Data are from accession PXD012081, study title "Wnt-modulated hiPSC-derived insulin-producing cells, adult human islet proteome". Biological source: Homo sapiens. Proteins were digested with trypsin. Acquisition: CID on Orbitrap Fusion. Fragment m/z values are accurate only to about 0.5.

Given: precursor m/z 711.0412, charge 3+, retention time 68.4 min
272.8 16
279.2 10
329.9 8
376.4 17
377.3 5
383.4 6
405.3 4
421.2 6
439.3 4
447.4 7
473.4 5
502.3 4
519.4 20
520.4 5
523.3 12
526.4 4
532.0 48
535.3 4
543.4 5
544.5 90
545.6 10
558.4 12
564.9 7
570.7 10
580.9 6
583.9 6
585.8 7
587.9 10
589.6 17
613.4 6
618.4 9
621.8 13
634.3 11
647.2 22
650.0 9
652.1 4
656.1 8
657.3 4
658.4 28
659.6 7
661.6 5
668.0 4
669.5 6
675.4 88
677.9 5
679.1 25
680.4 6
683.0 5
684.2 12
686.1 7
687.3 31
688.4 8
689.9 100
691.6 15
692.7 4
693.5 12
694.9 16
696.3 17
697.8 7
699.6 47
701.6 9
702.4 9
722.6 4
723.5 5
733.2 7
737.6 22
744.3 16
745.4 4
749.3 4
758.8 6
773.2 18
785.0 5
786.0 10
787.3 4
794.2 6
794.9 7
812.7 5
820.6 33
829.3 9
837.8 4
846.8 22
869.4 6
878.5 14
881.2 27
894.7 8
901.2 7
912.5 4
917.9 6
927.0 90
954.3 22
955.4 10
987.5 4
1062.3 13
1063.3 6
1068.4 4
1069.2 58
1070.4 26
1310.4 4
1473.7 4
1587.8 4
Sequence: (tmt)-EGAAEGPLDPSGYNPAK(tmt) (prob. 0.99)
Formula: C88[13C]8H149N21[15N]2O31
Explained intensity: 37%
Protein's organism: Homo sapiens
Residues whose order the peaks leave open: E1-A4, P7-L8, S11-Y13
Peak labels: y3²⁺ 272.8; y4²⁺ 329.9; y1 376.4; y1 M+1 377.3; y2 447.4; y8²⁺ 532.0; b9²⁺ 535.3; y3 544.5; y3 M+1 545.6; b4 558.4; b10²⁺ 583.9; y9²⁺ 589.6; b11-H2O²⁺ 618.4; y4 658.4; y4 M+1 659.6; b5 687.3; b5 M+1 688.4; b13²⁺ 737.6; b6 744.3; b6 M+1 745.4; y13²⁺ 787.3; y6 or b16²⁺ 878.5; b8 954.3; b8 M+1 955.4; y8 1062.3; y8 M+1 1063.3; b9 1069.2; b9 M+1 1070.4; b13 1473.7; b14 1587.8